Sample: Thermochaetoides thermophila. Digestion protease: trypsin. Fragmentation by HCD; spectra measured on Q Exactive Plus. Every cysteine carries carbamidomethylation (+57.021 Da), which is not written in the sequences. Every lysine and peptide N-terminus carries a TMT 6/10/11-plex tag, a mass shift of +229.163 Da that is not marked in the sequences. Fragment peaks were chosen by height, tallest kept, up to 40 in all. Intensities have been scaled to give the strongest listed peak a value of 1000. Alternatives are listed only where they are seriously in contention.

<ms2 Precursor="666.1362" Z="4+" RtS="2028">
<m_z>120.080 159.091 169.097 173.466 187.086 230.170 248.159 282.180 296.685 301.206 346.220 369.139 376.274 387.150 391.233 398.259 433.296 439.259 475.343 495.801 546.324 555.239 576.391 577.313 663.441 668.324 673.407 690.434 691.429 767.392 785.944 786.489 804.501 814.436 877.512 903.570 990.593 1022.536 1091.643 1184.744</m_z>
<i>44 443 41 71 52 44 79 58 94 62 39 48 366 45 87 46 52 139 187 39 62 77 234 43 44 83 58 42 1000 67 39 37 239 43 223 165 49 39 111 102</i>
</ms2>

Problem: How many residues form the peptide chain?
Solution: Peptide length = 21 residues.

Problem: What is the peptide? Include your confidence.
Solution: APPPVWLTPDSSPAIVLDTVK
ID confidence: high

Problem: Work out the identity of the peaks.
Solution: y1 (376.274); y2 (475.343); y3 (576.391); y5 (804.501); y6 (903.570); y9 (1184.744); y13²⁺ (785.944); b1 (301.206); b2 (398.259); b5 (691.429); b6 (877.512); b7 (990.593); b8 (1091.643); y4-H2O (673.407); y5-H2O (786.489); a5 (663.441); internal PA (169.097); internal PAI (282.180); internal PDSS (387.150); internal PPPV (391.233); internal PDSSPA (555.239); internal PPPVW (577.313); imm W (159.091); cleaved tag (230.170)

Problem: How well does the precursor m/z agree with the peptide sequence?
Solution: Against the calculated m/z of 666.1371, the error is -1.4 ppm.

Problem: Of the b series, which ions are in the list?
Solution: b1, b2, b5, b6, b7 and b8.